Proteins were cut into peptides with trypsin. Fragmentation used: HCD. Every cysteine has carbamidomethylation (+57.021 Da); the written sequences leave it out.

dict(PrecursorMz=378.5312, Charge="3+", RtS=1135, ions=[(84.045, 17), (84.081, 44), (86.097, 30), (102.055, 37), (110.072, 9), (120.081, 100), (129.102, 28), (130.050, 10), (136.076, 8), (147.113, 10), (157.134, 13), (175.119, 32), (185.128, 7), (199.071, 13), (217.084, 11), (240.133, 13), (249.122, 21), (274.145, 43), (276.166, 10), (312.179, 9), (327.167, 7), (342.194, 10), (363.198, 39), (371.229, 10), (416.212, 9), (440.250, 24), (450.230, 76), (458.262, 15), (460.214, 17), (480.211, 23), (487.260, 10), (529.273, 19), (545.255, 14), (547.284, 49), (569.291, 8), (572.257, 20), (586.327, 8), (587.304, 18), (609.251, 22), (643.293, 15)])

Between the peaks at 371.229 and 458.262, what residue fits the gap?
Taking the difference yields 87.033, in agreement with serine (S), residue mass 87.032.

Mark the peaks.
y1 at 175.12, y2 at 276.17, y3 at 363.20, y4 at 450.23, y5 at 547.28, y5++ at 274.15, b3 at 371.23, b4 at 458.26, b5 at 587.30, y5-H2O at 529.27, b2-H2O at 240.13, b4-H2O at 440.25, b5-H2O at 569.29, imm. E-H2O at 84.05, imm. K-NH3 at 84.08, imm. L/I at 86.10, imm. E at 102.06

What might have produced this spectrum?
KELSEPSSTR - firm, 99%

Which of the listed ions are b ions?
b3, b4 and b5.

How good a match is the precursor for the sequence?
By calculation the m/z is 378.5314, which means an error of -0.6 ppm.

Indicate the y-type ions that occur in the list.
y1, y2, y3, y4 and y5.

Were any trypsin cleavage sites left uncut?
Yes, 1: after K1.